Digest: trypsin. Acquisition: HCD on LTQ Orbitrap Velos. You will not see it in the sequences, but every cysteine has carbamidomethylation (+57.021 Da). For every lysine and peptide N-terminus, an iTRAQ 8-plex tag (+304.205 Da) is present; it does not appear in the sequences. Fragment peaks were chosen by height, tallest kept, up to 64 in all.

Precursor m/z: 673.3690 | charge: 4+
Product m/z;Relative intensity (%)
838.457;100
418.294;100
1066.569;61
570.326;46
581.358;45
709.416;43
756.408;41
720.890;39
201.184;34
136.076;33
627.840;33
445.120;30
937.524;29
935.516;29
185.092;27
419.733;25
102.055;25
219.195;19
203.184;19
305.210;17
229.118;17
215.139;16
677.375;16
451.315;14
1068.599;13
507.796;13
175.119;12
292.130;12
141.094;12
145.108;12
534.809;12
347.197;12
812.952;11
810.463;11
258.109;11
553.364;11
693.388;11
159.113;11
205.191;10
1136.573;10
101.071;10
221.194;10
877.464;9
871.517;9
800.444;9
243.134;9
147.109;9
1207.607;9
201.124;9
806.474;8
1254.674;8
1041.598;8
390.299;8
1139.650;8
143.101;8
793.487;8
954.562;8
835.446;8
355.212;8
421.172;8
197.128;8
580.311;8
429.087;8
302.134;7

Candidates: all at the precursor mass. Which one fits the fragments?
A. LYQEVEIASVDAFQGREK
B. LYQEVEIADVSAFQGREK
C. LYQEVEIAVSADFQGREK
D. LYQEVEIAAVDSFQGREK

Candidate A: LYQEVEIASVDAFQGREK.

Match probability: 99%
Assignments: 451.315 -> y1 +K, 793.487 -> y4 +GRE, 1068.599 -> y6 +FQ, 534.809 -> y6²⁺, 1139.650 -> y7 +A, 570.326 -> y7²⁺, 1254.674 -> y8 +D, 627.840 -> y8²⁺, 677.375 -> y9²⁺ +V, 720.890 -> y10²⁺ +S, 756.408 -> y11²⁺ +A, 812.952 -> y12²⁺ +I, 877.464 -> y13²⁺ +E, 418.294 -> b1 +L, 581.358 -> b2 +Y, 709.416 -> b3 +Q, 838.457 -> b4 +E, 937.524 -> b5 +V, 1066.569 -> b6 +E, 390.299 -> a1, 553.364 -> a2, 810.463 -> a4, 201.124 -> internal-EV-CO, 215.139 -> internal-EI-CO, 229.118 -> internal-EV, 243.134 -> internal-EI, 258.109 -> internal-QE, 292.130 -> internal-YQ, 302.134 -> internal-SVD, 421.172 -> internal-YQE, 101.071 -> immonium Q, 102.055 -> immonium E, 136.076 -> immonium Y, 305.210 -> intact tag